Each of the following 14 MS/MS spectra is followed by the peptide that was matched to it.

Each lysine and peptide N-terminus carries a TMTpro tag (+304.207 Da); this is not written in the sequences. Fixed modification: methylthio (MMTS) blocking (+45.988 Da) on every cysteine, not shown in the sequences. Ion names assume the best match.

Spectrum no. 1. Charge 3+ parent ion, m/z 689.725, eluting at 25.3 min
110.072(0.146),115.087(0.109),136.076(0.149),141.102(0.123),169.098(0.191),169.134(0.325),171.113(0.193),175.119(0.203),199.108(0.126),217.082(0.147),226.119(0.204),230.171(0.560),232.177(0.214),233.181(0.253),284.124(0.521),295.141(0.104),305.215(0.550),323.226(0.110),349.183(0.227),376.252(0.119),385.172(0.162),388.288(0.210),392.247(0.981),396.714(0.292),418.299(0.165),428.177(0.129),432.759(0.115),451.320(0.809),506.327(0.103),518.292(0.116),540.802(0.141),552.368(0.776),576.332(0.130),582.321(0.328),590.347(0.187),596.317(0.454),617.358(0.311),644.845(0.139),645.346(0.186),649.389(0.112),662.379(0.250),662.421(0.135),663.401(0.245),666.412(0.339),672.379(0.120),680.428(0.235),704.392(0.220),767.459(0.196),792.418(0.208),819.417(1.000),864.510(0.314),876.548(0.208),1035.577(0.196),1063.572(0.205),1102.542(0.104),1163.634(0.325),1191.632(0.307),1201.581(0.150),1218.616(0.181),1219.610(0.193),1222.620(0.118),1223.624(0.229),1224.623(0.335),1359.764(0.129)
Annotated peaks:
b1	392.247
y1	451.320
y2	552.368
intact tag	305.215
b8 2+	596.317
a8	1163.634
b8	1191.632
b4 2+	396.714
y3-NH3	663.401
y3	680.428
y5	876.548
b4	792.418
b7	1063.572
a7	1035.577
b9 2+ isotope	645.346
b9 2+	644.845
y3-H2O	662.421
Likeliest peptide: SREDLSAQPVQTK, 0.99
Explained intensity: 38% | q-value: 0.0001

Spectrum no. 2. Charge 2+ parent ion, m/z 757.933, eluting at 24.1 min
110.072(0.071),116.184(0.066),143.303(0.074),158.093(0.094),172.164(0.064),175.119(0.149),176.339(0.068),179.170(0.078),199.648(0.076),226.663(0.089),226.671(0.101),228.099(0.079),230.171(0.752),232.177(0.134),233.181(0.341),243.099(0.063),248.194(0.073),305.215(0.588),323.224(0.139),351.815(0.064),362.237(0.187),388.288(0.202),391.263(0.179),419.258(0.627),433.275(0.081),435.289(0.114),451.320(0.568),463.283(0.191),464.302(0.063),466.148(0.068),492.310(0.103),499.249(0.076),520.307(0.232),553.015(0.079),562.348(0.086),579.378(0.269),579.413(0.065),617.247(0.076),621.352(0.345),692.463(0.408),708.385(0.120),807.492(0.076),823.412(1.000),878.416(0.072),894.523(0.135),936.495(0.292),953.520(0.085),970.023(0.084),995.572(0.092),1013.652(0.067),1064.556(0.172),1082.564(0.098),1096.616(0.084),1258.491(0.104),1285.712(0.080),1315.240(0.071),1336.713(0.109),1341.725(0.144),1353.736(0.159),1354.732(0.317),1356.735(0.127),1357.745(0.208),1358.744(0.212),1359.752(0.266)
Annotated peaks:
b5	823.412
b1	419.258
intact tag	305.215
y1	451.320
y3	692.463
b3	621.352
b6	936.495
y2	579.378
b2	520.307
a1	391.263
b7	1064.556
y5	894.523
b4	708.385
a2	492.310
y6	995.572
y2-NH3	562.348
y7	1096.616
y4	807.492
Likeliest peptide: NTTSDLQK, 0.99
Explained intensity: 47% | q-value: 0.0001

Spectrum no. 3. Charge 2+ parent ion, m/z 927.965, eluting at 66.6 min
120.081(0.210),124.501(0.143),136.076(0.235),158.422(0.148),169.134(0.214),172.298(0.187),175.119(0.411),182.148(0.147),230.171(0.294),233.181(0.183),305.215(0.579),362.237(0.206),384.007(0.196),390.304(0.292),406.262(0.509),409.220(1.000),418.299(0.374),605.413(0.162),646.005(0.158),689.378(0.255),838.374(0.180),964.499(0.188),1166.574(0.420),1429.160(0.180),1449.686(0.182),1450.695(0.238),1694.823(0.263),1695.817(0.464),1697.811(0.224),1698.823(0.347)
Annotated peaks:
y3	409.220
intact tag	305.215
b1	406.262
y10	1166.574
y1	175.119
b4	689.378
y13 isotope	1450.695
imm F	120.081
y13	1449.686
b5	838.374
Likeliest peptide: TPADCPVIAIDSFR, 0.90
Explained intensity: 46% | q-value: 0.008

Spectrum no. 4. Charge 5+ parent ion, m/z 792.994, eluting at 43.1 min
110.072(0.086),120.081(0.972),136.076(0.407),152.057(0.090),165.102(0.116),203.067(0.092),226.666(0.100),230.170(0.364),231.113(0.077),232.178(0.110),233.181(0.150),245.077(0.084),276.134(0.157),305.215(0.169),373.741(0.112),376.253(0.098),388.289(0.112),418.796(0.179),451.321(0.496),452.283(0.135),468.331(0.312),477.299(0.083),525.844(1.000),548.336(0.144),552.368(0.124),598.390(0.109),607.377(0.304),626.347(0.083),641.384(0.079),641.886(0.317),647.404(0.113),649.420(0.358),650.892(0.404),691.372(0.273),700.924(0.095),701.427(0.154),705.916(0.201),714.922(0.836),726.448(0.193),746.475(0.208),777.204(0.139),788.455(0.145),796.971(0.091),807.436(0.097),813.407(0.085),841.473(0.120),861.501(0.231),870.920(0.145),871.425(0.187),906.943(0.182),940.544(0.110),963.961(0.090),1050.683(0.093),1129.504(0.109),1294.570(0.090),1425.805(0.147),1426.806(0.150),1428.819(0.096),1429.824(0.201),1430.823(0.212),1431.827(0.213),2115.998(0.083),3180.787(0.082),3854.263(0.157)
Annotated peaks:
b4 2+	525.844
imm F	120.081
b7 2+	714.922
y1	451.321
imm Y	136.076
b6 2+	650.892
y3	649.420
b6-H2O 2+	641.886
b3 2+	468.331
b5 2+	607.377
y10 2+	691.372
y4	746.475
b7-H2O 2+	705.916
y13 2+ isotope	871.425
b2 2+	418.796
intact tag	305.215
internal QF	276.134
b8 2+	788.455
y13 2+	870.920
y2	552.368
y4 2+	373.741
y18 2+	1129.504
b4	1050.683
internal SD	203.067
y15 2+	963.961
y12 2+	813.407
internal DE	245.077
Likeliest peptide: KVVDYSQFQESDDADEDYGRDSGPPTK, 0.99
Explained intensity: 62% | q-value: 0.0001

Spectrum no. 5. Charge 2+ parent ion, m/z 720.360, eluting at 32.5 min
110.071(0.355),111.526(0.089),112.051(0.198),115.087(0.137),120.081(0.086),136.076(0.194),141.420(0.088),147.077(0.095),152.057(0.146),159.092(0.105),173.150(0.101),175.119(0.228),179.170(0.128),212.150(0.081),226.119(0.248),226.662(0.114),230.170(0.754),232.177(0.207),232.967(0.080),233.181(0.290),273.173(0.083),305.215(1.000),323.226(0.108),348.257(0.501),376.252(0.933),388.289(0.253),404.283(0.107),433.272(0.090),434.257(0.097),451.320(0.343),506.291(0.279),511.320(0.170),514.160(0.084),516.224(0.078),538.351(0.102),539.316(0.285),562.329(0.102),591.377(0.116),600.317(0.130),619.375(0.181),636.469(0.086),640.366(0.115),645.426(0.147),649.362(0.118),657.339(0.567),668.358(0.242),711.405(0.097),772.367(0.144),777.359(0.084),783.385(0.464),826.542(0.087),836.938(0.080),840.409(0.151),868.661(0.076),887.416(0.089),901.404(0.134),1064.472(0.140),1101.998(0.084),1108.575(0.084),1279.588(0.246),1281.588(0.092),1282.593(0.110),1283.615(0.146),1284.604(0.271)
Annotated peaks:
intact tag	305.215
b1	376.252
y3	657.339
a1	348.257
b4	783.385
y1	451.320
b2	539.316
b3	668.358
imm Y	136.076
a2	511.320
b5	840.409
y4	772.367
y6	1064.472
y5	901.404
y2	600.317
a3	640.366
Likeliest peptide: AYEDGCK, 0.99
Explained intensity: 44% | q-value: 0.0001

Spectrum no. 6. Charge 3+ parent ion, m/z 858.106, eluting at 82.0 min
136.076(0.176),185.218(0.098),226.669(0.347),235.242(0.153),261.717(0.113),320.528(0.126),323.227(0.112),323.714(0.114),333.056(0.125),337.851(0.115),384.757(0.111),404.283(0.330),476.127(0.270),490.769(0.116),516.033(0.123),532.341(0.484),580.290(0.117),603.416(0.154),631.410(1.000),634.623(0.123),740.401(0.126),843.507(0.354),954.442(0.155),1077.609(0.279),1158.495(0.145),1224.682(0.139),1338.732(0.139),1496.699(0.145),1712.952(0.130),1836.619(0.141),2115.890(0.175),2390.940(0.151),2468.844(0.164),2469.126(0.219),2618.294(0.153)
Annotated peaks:
b3	631.410
b2	532.341
y8	843.507
b1	404.283
y10	1077.609
internal PNCD	476.127
imm Y	136.076
a3	603.416
y11	1224.682
Likeliest peptide: VQVPNCDEIFYAGTGNLLLR, 0.90
Explained intensity: 46% | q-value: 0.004

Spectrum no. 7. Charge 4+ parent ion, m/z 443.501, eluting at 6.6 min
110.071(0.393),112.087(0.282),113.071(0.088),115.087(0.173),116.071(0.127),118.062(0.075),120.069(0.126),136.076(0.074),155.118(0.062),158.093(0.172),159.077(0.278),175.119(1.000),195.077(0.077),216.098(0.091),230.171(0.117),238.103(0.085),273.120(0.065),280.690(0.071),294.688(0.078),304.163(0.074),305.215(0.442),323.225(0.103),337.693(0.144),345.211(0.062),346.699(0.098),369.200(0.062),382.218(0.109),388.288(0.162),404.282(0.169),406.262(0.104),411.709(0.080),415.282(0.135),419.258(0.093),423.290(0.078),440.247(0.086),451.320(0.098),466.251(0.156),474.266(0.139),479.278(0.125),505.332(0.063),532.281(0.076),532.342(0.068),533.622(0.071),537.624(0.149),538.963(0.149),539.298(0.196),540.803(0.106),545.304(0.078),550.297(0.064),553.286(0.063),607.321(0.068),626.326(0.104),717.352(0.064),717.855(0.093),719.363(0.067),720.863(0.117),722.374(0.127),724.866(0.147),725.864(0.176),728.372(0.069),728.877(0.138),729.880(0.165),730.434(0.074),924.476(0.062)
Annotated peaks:
y1	175.119
intact tag	305.215
imm R-NH3	112.087
y1-NH3	158.093
b3-NH3 2+	337.693
y6 2+	540.803
b1	406.262
y6-NH3 2+	532.281
Likeliest peptide: TRESEEQKR, 0.90
Explained intensity: 27% | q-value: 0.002

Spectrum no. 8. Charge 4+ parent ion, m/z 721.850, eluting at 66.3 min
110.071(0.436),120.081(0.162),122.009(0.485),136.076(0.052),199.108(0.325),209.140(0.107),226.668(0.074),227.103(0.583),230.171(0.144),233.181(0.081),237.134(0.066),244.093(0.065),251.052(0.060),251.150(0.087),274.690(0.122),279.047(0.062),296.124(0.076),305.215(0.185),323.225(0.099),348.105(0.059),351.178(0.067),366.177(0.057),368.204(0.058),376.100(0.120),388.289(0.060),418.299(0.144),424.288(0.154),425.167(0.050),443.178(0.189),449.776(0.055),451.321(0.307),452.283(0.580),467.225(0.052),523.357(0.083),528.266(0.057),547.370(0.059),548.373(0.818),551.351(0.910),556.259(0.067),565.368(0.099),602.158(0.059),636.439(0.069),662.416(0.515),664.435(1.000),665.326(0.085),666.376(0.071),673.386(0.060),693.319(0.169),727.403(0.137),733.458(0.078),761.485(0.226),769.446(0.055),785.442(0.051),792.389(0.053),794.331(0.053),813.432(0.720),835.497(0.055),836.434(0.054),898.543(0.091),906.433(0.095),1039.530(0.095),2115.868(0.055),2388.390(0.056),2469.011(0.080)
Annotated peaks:
b3	664.435
b2	551.351
y2	548.373
b4	813.432
internal PE	227.103
b1	452.283
y3	662.416
imm H	110.071
internal PE-CO	199.108
y1	451.321
y4	761.485
internal PETD	443.178
intact tag	305.215
internal PETDLH	693.319
imm F	120.081
a1	424.288
y10 2+	727.403
y2 2+	274.690
internal CPE	376.100
internal HV-CO	209.140
b6	1039.530
y5	898.543
internal LH	251.150
a2	523.357
a3	636.439
internal PETDL	556.259
internal HVN	351.178
internal HV	237.134
internal EN	244.093
internal EC	279.047
internal EC-CO	251.052
internal DLH	366.177
y5 2+	449.776
internal TDLH	467.225
a4	785.442
Likeliest peptide: FVLCPECENPETDLHVNPK, 0.99
Explained intensity: 78% | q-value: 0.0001

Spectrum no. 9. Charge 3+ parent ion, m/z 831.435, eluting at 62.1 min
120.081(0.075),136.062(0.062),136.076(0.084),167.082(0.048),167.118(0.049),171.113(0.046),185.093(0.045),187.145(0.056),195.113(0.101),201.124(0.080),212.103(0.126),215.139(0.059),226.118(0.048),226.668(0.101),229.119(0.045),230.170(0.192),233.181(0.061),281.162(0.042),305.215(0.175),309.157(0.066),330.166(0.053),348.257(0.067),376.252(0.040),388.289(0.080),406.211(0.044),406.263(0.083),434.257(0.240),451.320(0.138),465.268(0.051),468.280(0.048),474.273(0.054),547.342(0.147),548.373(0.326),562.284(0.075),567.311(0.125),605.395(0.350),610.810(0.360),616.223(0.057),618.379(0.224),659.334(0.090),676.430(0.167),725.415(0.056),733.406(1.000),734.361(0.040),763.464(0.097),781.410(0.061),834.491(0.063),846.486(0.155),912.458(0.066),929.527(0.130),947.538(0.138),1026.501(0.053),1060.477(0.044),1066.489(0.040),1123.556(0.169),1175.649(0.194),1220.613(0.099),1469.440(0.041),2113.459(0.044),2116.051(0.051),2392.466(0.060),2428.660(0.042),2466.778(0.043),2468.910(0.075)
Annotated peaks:
b4	733.406
y9 2+	610.810
y3	605.395
y2	548.373
b1	434.257
b3	618.379
b8	1175.649
intact tag	305.215
y8	1123.556
y4	676.430
b5	846.486
b2	547.342
y1	451.320
b6	947.538
b6-H2O	929.527
internal PN	212.103
internal PP	195.113
y9	1220.613
y5	763.464
y10 2+	659.334
a1	406.263
internal DI-CO	201.124
y8 2+	562.284
internal PPN	309.157
y6	912.458
internal IT	215.139
internal PPNCSA	616.223
internal IT-CO	187.145
internal DIT	330.166
y7	1026.501
internal PP-CO	167.118
internal AGP	226.118
internal DI	229.119
internal PPPN	406.211
Likeliest peptide: ELADITLDPPPNCSAGPK, 0.99
Explained intensity: 74% | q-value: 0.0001

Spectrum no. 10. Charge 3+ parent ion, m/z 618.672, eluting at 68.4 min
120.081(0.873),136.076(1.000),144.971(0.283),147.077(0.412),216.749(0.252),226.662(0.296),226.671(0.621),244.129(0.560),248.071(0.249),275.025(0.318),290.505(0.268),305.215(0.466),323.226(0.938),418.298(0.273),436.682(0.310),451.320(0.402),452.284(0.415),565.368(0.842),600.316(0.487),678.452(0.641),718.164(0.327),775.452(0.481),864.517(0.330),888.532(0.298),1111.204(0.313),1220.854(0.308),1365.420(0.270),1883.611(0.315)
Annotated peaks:
imm Y	136.076
imm F	120.081
b2	565.368
b3	678.452
y2	600.316
intact tag	305.215
b1	452.284
y1	451.320
b5	864.517
Likeliest peptide: FLLADNLYCK, 0.99
Explained intensity: 43% | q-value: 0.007

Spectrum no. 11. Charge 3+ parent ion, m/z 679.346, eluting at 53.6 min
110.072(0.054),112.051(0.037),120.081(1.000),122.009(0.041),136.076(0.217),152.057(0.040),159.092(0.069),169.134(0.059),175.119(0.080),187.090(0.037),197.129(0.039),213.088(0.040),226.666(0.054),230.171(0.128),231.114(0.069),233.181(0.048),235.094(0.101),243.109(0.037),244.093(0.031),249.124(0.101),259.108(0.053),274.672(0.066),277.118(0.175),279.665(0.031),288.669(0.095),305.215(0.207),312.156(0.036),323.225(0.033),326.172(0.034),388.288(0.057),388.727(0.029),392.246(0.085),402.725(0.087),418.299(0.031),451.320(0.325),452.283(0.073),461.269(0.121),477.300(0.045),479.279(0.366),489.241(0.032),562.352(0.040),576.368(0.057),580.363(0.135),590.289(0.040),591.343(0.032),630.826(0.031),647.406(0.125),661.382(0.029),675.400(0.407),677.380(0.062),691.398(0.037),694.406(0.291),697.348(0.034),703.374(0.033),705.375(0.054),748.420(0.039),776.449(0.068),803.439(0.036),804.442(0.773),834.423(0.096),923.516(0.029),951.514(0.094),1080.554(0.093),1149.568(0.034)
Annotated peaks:
imm F	120.081
b5	804.442
b4	675.400
b2	479.279
y1	451.320
y3	694.406
intact tag	305.215
internal EF	277.118
y2	580.363
a4	647.406
b2-H2O	461.269
internal EF-CO	249.124
b6	951.514
b7	1080.554
b1	392.246
a5	776.449
y3-NH3	677.380
internal PV-CO	169.134
internal EF-H2O	259.108
y2-H2O	562.352
internal PV	197.129
internal PVE	326.172
internal NE	244.093
a6	923.516
Likeliest peptide: SSPVEFECINEK, 0.99
Explained intensity: 68% | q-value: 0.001

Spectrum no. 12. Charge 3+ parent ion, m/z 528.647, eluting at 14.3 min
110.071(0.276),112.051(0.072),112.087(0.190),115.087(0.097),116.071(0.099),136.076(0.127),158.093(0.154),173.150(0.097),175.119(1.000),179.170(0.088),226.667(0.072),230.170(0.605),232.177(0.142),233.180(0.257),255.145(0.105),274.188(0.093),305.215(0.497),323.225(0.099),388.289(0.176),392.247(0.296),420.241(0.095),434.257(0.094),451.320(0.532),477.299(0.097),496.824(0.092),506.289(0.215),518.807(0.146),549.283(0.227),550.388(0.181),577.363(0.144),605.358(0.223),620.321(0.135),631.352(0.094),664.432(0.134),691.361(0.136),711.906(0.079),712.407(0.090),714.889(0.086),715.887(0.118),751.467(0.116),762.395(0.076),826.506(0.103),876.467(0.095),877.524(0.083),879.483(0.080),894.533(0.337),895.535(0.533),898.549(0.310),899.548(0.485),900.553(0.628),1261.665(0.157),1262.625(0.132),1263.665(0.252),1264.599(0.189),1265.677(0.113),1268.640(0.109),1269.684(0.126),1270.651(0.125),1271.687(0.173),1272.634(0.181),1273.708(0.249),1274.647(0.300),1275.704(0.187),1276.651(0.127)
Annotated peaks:
y1	175.119
intact tag	305.215
b1	392.247
imm R-NH3	112.087
y1-NH3	158.093
b3 2+	477.299
y5	631.352
Likeliest peptide: SKEINQTR, 0.85; else another sequence or form, 0.15
Explained intensity: 18% | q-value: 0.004

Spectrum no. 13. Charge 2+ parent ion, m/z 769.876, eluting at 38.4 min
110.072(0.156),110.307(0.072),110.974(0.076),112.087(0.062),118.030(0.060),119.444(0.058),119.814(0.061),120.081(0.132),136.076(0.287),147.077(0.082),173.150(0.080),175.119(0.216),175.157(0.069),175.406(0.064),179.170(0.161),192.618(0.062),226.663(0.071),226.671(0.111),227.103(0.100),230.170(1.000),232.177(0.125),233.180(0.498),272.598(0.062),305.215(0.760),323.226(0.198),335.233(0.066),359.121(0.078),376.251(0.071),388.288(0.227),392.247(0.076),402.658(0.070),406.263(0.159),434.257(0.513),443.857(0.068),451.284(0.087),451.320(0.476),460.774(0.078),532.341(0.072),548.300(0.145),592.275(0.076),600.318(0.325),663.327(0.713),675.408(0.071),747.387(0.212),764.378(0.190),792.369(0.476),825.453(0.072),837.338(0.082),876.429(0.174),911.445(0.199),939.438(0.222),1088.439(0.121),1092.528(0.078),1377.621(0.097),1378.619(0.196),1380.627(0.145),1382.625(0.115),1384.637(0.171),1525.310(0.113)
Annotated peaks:
intact tag	305.215
b3	663.327
b1	434.257
y1	451.320
b4	792.369
y2	600.318
b5	939.438
y3	747.387
a5	911.445
a4	764.378
y4	876.429
a1	406.263
b2	548.300
imm F	120.081
b6	1088.439
internal NDE	359.121
Likeliest peptide: ENDEFCK, 0.99
Explained intensity: 46% | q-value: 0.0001

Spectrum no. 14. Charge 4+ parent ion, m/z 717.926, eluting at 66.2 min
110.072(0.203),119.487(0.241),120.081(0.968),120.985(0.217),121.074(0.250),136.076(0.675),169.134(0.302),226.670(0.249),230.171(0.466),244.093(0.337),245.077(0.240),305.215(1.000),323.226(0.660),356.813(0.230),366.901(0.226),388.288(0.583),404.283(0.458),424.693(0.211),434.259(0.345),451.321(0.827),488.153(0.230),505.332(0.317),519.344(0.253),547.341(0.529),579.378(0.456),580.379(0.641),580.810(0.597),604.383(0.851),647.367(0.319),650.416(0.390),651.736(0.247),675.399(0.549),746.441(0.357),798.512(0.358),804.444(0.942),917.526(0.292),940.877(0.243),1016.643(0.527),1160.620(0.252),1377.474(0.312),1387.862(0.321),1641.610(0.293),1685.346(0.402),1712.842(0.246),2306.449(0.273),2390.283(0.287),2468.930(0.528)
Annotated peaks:
intact tag	305.215
imm F	120.081
b4	804.444
y1	451.321
b3	675.399
b2	547.341
y7	1016.643
y2	579.378
y3	650.416
y9 2+	798.512
b1	434.259
b5	917.526
a2	519.344
b7	1160.620
Likeliest peptide: ELQELNELFKPVVAAQK, 0.99
Explained intensity: 39% | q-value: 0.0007

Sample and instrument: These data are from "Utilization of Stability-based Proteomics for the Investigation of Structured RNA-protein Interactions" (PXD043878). The sample under study is from Homo sapiens. Sample conditions: strain: LNCaP; material: nuclear lysate. Cleaved with trypsin. Mass spectrometer Orbitrap Exploris 480, fragmentation HCD.